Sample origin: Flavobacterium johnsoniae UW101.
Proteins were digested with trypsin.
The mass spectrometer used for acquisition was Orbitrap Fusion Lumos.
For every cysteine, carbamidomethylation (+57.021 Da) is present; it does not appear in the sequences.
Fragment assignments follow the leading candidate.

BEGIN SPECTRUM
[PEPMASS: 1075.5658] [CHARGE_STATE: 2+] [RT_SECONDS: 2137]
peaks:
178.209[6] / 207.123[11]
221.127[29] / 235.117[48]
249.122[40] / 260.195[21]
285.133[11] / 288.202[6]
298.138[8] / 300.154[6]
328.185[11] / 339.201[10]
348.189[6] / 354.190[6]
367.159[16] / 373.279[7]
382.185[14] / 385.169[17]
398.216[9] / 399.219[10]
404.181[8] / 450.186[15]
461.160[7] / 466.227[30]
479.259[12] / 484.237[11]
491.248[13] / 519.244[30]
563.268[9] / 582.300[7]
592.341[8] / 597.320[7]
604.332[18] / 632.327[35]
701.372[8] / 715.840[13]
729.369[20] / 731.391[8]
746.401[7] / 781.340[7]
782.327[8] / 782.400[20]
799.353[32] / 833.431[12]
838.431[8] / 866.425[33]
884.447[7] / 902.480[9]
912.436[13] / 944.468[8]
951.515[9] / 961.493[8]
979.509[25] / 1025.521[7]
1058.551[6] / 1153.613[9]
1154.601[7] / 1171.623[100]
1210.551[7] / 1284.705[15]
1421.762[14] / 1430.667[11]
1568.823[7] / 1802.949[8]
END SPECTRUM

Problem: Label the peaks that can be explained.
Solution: 260.20 y2 +LK, 373.28 y3 +I, 746.40 y7, 833.43 y8 +S, 961.49 y9 +Q, 1171.62 y11 +PL, 1284.71 y12 +I, 1421.76 y13 +H, 1568.82 y14 +F, 1802.95 y16 +PH, 951.52 y17 2+ +V, 249.12 b2 +TF, 348.19 b3 +V, 582.30 b5 +PH, 729.37 b6 +F, 866.43 b7 +H, 979.51 b8 +I, 944.47 y9-NH3, 1153.61 y11-H2O, 1154.60 y11-NH3, 1058.55 b9-H2O, 221.13 a2, 701.37 a6, 838.43 a7, 207.12 internal PH-CO, 235.12 internal PH, 285.13 internal HF, 339.20 internal PLQ, 382.19 internal PHF, 398.22 internal FHI, 519.24 internal PHFH, 632.33 internal PHFHI

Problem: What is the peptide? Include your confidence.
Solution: TFVPHFHIPLQSGSNDILK - confident

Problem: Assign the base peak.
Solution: Peak m/z 1171.623 -> y11: the last 11 residues (PLQSGSNDILK), charge 1+.

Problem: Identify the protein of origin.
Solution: Threonylcarbamoyladenosine tRNA methylthiotransferase MtaB (Fjoh_5039, A5F9T5), residues 256 to 274.

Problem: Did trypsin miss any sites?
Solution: None.

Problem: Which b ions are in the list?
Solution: b2, b3, b5, b6, b7 and b8.